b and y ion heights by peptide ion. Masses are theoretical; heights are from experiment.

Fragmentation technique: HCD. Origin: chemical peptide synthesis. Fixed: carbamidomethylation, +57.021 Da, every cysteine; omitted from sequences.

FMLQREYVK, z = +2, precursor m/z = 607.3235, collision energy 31
147.11 811 y1+
246.18 312 y2+
279.12 466 b2+
338.68 6 b5++
392.20 49 b3+
403.20 101 b6++
409.24 125 y3+
411.73 18 y6++
468.27 308 y7++
484.74 61 b7++
533.79 411 y8++
538.29 49 y4+
676.36 121 b5+
694.39 177 y5+
805.40 446 b6+
822.45 370 y6+
935.53 999 y7+
968.47 764 b7+
1066.57 210 y8+
1067.53 736 b8+

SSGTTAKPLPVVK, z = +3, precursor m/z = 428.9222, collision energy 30
147.11 808 y1+
175.07 349 b2+
246.18 419 y2+
326.72 57 y6++
442.30 700 y4+
476.81 226 y9++
527.34 43 y10++
555.85 633 y11++
599.36 598 y12++
652.44 999 y6+
780.53 150 y7+
851.57 76 y8+

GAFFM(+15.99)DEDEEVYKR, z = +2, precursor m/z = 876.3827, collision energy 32
129.07 25 b2+
175.12 431 y1+
276.13 730 b3+
303.21 198 y2+
423.20 65 b4+
466.28 468 y3+
534.25 65 y8++
565.35 241 y4+
570.24 44 b5+
591.77 55 y9++
665.28 266 y10++
685.27 18 b6+
694.39 247 y5+
738.82 373 y11++
812.35 160 y12++
823.43 494 y6+
929.33 19 b8+
938.46 490 y7+
1067.50 539 y8+
1182.53 999 y9+
1329.56 375 y10+
1476.63 145 y11+

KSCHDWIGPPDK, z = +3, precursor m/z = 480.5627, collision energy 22
147.11 95 y1+
228.63 40 y4++
257.12 40 b4++
257.14 39 y5++
262.14 8 y2+
313.68 40 y6++
314.63 215 b5++
359.19 62 y3+
406.72 39 y7++
407.67 607 b6++
456.25 205 y4+
464.21 605 b7++
492.72 253 b8++
513.27 999 y5+
532.76 51 y9++
541.25 52 b9++
589.77 12 b10++
612.78 48 y10++
626.35 433 y6+
628.25 138 b5+
647.29 235 b11++
656.29 424 y11++
812.43 125 y7+
814.33 158 b6+
927.41 92 b7+
984.44 35 b8+

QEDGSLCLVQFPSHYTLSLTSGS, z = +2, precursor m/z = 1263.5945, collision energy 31
250.10 137 y3+
258.11 192 b2+
351.15 488 y4+
517.19 202 b5+
551.27 165 y6+
630.27 516 b6+
790.30 228 b7+
1002.46 547 b9+
1088.52 215 b19++
1249.61 999 y12+
1396.67 542 y13+